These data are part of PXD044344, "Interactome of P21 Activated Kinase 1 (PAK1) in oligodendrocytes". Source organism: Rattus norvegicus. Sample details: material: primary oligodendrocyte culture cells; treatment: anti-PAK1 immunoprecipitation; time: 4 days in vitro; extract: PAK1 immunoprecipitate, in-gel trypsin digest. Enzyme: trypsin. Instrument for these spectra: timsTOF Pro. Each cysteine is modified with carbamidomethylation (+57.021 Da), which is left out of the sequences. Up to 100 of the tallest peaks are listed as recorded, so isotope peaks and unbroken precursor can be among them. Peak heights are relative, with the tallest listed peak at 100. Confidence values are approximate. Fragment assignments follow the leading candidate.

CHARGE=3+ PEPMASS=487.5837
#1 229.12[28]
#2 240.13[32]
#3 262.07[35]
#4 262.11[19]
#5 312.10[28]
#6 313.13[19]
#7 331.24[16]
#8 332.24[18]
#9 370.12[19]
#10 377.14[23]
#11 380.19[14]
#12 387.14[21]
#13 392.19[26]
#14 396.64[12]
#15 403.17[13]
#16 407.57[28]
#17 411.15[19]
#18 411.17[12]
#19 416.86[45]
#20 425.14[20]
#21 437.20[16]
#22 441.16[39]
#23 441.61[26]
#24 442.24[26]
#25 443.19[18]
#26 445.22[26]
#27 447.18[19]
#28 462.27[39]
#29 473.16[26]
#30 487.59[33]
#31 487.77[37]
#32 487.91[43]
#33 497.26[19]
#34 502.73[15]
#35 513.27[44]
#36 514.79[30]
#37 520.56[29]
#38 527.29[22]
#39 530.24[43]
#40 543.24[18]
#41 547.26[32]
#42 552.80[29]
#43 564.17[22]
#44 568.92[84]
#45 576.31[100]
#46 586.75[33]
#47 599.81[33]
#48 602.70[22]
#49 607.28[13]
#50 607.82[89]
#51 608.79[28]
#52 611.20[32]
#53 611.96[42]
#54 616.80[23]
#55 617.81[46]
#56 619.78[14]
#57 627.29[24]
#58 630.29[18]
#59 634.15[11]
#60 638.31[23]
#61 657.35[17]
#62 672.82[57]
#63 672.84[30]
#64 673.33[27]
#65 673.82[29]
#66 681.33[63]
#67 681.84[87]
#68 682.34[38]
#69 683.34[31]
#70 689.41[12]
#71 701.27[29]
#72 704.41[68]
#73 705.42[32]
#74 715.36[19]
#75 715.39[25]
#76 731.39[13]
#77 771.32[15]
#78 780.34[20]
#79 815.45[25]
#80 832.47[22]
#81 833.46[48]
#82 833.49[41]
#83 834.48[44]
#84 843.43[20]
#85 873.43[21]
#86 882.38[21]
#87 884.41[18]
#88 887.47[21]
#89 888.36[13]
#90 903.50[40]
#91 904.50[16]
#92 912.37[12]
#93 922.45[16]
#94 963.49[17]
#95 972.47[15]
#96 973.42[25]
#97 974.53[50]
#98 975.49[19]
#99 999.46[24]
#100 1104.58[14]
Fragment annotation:
m/z 229.12: b2
m/z 331.24: y3
m/z 442.24: int. AQKN
m/z 445.22: int. KNMA
m/z 462.27: y4
m/z 487.59: precursor^3
m/z 576.31: y5
m/z 607.82: y11-H2O^2
m/z 616.80: y11^2
m/z 672.82: y12-NH3^2
m/z 681.33: y12^2
m/z 681.84: y12^2 13C
m/z 682.34: y12^2 13C2
m/z 704.41: y6
m/z 815.45: y7-NH3
m/z 832.47: y7
m/z 903.50: y8
m/z 904.50: y8 13C
m/z 974.53: y9
m/z 999.46: b9
Plausible peptides:
  VEEEAAQKNMALK (99%)
Modifications: none
Calculated mass: 1459.7341 Da
Error: -3.3 ppm
Explained intensity: 30%
Backbone bonds with an ion: 9 of 12
Protein: Myosin-9 (Myh9, Q62812)
Observed mass: 1459.729 Da